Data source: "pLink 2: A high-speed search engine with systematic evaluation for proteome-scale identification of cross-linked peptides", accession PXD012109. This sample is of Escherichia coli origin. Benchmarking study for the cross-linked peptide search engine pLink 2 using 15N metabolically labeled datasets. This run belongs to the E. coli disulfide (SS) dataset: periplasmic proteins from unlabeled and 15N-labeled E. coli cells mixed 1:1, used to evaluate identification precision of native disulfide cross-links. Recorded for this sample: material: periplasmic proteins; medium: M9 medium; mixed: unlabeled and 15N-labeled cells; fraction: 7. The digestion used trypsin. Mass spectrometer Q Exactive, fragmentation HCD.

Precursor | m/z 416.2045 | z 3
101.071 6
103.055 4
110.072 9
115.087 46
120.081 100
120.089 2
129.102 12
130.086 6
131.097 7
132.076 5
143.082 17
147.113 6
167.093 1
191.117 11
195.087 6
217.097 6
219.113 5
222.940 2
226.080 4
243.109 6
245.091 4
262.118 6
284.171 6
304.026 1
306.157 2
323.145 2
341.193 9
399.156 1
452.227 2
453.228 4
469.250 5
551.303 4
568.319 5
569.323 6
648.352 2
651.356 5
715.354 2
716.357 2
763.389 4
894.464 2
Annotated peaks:
* 101.071 = imm. Q
* 110.072 = imm. H
* 115.087 = a2
* 120.081 = imm. F
* 129.102 = y1-18
* 130.086 = y1-17
* 143.082 = b2
* 147.113 = y1
* 167.093 = int. GH-28
* 191.117 = int. AF-28
* 195.087 = int. GH
* 219.113 = int. AF
* 243.109 = int. NQ
* 262.118 = int. FN
* 284.171 = y2
* 323.145 = int. QGH
* 341.193 = y3
* 452.227 = y4-17
* 469.250 = y4
* 568.319 = y5
* 651.356 = y6-64
* 715.354 = y6
Peptide matches:
* AAFNQM[Oxidation]VQGHK (prob. 99%)
Formula: C53H83N17O16S; Calculated mass: 1245.5924 Da; Intensity explained: 81%; Bond coverage: 7 of 10; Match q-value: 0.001; Measured neutral mass: 1245.592 Da; Order not shown by the fragments: F3-Q5